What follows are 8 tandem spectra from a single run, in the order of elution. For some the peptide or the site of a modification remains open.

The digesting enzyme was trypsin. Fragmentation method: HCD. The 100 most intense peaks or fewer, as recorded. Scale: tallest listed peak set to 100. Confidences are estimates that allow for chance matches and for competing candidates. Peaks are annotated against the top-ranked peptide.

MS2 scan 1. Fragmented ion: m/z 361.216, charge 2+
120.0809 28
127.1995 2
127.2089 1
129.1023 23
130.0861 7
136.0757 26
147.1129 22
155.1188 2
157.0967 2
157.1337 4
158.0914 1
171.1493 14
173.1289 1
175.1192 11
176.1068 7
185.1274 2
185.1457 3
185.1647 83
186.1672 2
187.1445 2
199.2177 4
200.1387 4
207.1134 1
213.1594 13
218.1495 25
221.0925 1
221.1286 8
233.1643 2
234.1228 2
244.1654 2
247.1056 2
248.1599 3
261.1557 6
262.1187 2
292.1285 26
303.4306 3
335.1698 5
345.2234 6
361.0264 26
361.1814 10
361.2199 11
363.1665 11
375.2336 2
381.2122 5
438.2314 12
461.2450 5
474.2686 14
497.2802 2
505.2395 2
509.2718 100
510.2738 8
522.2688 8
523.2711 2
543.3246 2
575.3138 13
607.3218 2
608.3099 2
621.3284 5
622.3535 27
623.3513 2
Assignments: 147.1129 y1, 218.1495 y2, 381.2122 y3, 438.2314 y4, 509.2718 y5, 622.3535 y6, 213.1594 b2, 575.3138 b6, 129.1023 y1-18, 130.0861 y1-17, 200.1387 y2-18, 185.1647 a2, 157.1337 int IA-28, 185.1274 int IA, 221.0925 int GY, 292.1285 int AGY, 363.1665 int AGYA, 136.0757 immonium Y, 186.1672 a2 M+1, 510.2738 y5 M+1, 623.3513 y6 M+1
Call: VIAGYAK
Match confidence: 95%
Calculated monoisotopic mass: 720.4170 Da | Bond coverage: 6 of 6

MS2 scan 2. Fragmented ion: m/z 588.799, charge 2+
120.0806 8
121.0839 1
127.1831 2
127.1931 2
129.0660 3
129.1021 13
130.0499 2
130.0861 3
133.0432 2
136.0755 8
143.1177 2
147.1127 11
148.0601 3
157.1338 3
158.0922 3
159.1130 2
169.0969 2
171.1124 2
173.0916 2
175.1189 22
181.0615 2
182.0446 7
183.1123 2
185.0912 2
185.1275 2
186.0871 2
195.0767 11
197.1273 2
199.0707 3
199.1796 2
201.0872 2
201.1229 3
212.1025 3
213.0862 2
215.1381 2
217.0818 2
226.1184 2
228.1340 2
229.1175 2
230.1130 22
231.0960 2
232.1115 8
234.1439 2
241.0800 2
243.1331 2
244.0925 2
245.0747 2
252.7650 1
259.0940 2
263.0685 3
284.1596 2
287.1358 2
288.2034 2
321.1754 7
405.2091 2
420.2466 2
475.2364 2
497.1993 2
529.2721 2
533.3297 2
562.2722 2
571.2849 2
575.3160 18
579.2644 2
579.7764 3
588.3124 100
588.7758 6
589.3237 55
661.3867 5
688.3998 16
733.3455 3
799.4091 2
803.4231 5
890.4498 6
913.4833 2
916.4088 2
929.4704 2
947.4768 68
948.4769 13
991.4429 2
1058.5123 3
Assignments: 175.1189 y1, 405.2091 y3, 575.3160 y5, 688.3998 y6, 803.4231 y7, 890.4498 y8, 947.4768 y9, 230.1130 b2, 287.1358 b3, 158.0922 y1-17, 929.4704 y9-18, 1058.5123 y10-17, 529.2721 y10-18^2, 212.1025 b2-18, 213.0862 b2-17, 143.1177 int IG-28, 171.1124 int IG, 186.0871 int QG, 197.1273 int LT-18, 201.1229 int DI-28, 215.1381 int LT, 229.1175 int DI, 231.0960 int TE, 948.4769 y9 M+1
Call: TQGSDIGLTER
Match confidence: 98%
Calculated monoisotopic mass: 1175.5782 Da | Bond coverage: 7 of 10

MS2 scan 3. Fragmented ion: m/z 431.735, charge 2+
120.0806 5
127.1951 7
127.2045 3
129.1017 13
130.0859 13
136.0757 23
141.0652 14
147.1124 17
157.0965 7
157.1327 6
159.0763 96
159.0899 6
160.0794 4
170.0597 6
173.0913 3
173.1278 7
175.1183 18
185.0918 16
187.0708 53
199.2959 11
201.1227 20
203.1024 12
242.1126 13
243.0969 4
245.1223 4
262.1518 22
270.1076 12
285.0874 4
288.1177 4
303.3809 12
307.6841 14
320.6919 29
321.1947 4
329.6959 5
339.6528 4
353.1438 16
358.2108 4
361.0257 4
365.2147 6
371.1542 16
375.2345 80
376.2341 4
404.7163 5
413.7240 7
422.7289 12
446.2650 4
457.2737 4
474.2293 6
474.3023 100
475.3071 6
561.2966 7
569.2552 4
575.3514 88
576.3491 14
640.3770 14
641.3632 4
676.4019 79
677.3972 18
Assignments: 175.1183 y1, 262.1518 y2, 375.2345 y3, 575.3514 y5, 676.4019 y6, 187.0708 b2, 288.1177 b3, 245.1223 y2-17, 358.2108 y3-17, 329.6959 y6-18^2, 270.1076 b3-18, 159.0763 a2, 422.7289 precursor-18^2, 173.1278 int SL-28, 201.1227 int SL, 160.0794 a2 M+1, 376.2341 y3 M+1
Call: ADTSLLSR
Match confidence: 70%

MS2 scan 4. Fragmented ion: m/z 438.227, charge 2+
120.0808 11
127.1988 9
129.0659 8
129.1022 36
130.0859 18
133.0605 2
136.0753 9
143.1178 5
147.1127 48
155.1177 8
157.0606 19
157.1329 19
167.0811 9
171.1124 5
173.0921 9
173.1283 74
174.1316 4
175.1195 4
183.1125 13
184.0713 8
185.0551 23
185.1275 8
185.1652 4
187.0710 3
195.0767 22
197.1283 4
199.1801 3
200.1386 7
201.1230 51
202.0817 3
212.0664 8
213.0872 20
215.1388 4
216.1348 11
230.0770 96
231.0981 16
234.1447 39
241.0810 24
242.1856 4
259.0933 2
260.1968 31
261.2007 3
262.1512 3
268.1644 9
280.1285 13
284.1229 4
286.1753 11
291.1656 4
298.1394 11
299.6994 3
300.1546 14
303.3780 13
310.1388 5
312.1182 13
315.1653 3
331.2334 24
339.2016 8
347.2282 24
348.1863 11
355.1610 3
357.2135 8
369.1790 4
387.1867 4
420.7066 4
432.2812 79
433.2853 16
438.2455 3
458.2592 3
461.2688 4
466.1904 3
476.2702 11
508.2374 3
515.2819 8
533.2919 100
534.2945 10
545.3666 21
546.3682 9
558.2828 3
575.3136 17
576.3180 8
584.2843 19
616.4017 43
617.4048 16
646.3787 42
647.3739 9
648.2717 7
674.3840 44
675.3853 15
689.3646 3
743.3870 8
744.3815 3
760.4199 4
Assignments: 147.1127 y1, 260.1968 y2, 347.2282 y3, 533.2919 y5, 646.3787 y6, 760.4199 y7, 230.0770 b2, 129.1022 y1-18, 130.0859 y1-17, 242.1856 y2-18, 201.1230 y4-17^2, 515.2819 y5-18, 743.3870 y7-17, 212.0664 b2-18, 202.0817 a2, 315.1653 a3, 300.1546 int IDA, 387.1867 int IDAS, 261.2007 y2 M+1, 534.2945 y5 M+1
Call: DNIDASLK
Match confidence: 90%
Calculated monoisotopic mass: 874.4396 Da | Bond coverage: 6 of 7

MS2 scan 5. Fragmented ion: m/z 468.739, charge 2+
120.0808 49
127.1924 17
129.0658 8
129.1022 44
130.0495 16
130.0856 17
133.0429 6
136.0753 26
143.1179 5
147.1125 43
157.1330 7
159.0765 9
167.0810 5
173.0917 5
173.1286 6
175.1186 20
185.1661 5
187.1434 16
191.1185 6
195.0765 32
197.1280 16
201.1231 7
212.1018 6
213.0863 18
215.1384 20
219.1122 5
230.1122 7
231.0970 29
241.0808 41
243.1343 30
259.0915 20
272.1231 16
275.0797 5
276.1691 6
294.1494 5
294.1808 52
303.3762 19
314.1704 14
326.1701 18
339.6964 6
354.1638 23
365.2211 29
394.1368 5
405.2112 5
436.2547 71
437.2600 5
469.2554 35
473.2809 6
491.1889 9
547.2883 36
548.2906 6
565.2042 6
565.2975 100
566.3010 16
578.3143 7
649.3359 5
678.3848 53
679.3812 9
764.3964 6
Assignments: 147.1125 y1, 294.1808 y2, 365.2211 y3, 436.2547 y4, 565.2975 y5, 678.3848 y6, 339.6964 y6^2, 259.0915 b2, 129.1022 y1-18, 130.0856 y1-17, 276.1691 y2-18, 547.2883 y5-18, 241.0808 b2-18, 354.1638 b3-18, 231.0970 a2, 191.1185 int AF-28, 215.1384 int EI-28, 219.1122 int AF, 243.1343 int EI, 272.1231 int EAA, 314.1704 int IEA, 120.0808 immonium F, 437.2600 y4 M+1, 548.2906 y5-18 M+1, 566.3010 y5 M+1
Call: EEIEAAFK
Match confidence: 98%
Calculated monoisotopic mass: 935.4600 Da | Bond coverage: 6 of 7

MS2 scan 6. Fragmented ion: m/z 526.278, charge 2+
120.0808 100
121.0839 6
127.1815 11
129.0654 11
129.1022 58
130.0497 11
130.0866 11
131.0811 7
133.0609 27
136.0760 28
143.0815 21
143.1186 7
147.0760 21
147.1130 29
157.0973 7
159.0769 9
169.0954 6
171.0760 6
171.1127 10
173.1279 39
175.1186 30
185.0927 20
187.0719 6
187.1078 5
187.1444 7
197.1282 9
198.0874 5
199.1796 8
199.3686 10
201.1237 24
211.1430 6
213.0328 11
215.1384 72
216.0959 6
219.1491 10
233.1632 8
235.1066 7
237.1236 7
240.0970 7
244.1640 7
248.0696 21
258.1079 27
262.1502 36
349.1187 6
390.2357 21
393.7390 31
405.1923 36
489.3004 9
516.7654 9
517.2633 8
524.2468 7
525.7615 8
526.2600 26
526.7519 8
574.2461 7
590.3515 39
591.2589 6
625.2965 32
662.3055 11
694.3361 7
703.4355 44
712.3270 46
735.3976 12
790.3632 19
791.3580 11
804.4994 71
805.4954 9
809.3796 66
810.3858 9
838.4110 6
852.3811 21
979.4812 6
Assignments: 147.1130 y1, 390.2357 y4, 489.3004 y5, 590.3515 y6, 703.4355 y7, 248.0696 b2, 349.1187 b3, 129.1022 y1-18, 130.0866 y1-17, 393.7390 y8-18^2
Call: SC[+57.0215]TLTVSGVK
Match confidence: 95%
Calculated monoisotopic mass: 1050.5379 Da | Bond coverage: 6 of 9

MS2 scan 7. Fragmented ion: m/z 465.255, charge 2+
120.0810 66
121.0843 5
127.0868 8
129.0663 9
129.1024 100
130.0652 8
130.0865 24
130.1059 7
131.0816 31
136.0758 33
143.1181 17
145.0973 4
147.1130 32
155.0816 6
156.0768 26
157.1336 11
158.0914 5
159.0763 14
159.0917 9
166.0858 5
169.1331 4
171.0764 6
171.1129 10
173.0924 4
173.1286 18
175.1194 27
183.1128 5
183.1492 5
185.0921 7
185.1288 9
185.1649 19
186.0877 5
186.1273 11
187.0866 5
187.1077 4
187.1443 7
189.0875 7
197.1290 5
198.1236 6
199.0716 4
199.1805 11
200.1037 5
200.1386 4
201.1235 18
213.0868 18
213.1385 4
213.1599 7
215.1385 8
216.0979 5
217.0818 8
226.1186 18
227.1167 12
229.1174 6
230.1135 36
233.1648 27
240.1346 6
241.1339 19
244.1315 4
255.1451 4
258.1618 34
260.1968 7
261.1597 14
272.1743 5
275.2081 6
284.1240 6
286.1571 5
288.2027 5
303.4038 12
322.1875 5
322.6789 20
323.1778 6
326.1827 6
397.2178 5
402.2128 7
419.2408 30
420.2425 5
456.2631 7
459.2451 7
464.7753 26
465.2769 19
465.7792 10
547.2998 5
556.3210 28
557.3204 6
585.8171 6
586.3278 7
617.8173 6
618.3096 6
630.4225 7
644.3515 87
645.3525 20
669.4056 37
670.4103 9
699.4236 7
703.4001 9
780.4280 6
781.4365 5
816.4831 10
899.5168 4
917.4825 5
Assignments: 175.1194 y1, 322.1875 y2, 419.2408 y3, 547.2998 y4, 644.3515 y5, 322.6789 y5^2, 286.1571 b2, 158.0914 y1-17, 402.2128 y3-17, 258.1618 a2, 120.0810 immonium F, 159.0917 immonium W, 121.0843 immonium F M+1, 323.1778 y5^2 M+1, 420.2425 y3 M+1, 645.3525 y5 M+1
Call: WVPQPFR
Match confidence: 80%

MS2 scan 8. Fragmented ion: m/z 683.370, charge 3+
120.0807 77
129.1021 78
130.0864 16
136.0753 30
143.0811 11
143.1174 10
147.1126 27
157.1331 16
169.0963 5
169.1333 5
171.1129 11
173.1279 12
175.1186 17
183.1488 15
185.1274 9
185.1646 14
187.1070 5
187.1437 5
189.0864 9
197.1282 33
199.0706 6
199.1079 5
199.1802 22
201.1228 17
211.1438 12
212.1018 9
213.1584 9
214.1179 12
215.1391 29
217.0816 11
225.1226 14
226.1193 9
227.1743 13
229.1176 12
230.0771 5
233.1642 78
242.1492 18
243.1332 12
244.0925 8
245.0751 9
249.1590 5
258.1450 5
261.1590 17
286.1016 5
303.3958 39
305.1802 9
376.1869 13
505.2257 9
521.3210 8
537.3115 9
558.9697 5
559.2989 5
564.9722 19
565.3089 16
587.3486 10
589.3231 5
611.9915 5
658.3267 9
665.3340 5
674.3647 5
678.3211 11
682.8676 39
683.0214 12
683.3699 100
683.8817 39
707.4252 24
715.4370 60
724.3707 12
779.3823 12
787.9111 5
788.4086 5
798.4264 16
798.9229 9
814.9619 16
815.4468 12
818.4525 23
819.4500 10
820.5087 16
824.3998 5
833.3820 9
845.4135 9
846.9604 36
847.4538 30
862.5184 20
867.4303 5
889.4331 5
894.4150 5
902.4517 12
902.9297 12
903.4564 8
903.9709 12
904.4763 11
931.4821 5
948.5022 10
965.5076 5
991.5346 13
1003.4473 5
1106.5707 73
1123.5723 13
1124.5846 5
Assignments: 175.1186 y1, 678.3211 y6, 779.3823 y7, 1003.4473 y9, 798.4264 y15^2, 846.9604 y16^2, 903.9709 y17^2, 143.0811 b2, 242.1492 b3, 814.9619 y16-64^2, 683.3699 precursor^3, 798.9229 y15^2 M+1, 904.4763 y17^2 M+1
Call: AAVNPPALVVLSHTPM[+15.9949]SATR
Match confidence: 85%
Calculated monoisotopic mass: 2047.0884 Da | Bond coverage: 8 of 19